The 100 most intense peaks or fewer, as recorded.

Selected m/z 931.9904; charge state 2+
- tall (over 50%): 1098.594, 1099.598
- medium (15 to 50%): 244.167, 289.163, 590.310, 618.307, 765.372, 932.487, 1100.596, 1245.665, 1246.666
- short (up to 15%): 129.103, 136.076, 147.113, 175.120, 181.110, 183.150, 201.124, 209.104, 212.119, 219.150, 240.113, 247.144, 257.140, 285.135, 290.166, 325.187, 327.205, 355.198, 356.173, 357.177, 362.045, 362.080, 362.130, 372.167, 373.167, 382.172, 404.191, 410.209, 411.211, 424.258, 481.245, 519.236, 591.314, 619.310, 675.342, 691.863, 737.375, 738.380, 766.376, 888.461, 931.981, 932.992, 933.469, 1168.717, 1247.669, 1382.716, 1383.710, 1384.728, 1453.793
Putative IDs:
1. FVYAHFPINVAVTDGGR 0.99
Modified residues: none
Calculated mass: 1861.9475 Da
Explained intensity: 88%
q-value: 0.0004
Observed mass: 1861.966 Da
Residues whose order the peaks leave open: F1-V2, P7-I8, N9-V10, A11-T13
Ions assigned: y1 175.12, y3 289.16, y4 404.19, y7 675.34, y9 888.46, y11 1098.59, y12 1245.67, y13 1382.72, y13++ 691.86, b2 247.14, b3 410.21, b4 481.25, b5 618.31, b6 765.37, a2 219.15, a5 590.31, a6 737.38, parent++ 931.98, internal-AH-CO 181.11, internal-VT 201.12, internal-AH 209.10, internal-HF-CO 257.14, internal-HF 285.14, internal-PIN 325.19, internal-INV 327.21, internal-AHF 356.17, internal-YAH 372.17, internal-PINV 424.26, internal-YAHF 519.24, imm. Y 136.08, y3 13C 290.17, internal-AHF 13C 357.18, internal-YAH 13C 373.17, b3 13C 411.21, a5 13C 591.31, b5 13C 619.31, a6 13C 738.38, b6 13C 766.38, parent++ 13C 932.49, parent++ 13C2 932.99, y11 13C 1099.60, y11 13C2 1100.60, y12 13C 1246.67, y12 13C2 1247.67, y13 13C 1383.71

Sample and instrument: The sample was sourced from Dictyostelium discoideum. enzyme=trypsin. Acquisition: HCD on Q Exactive.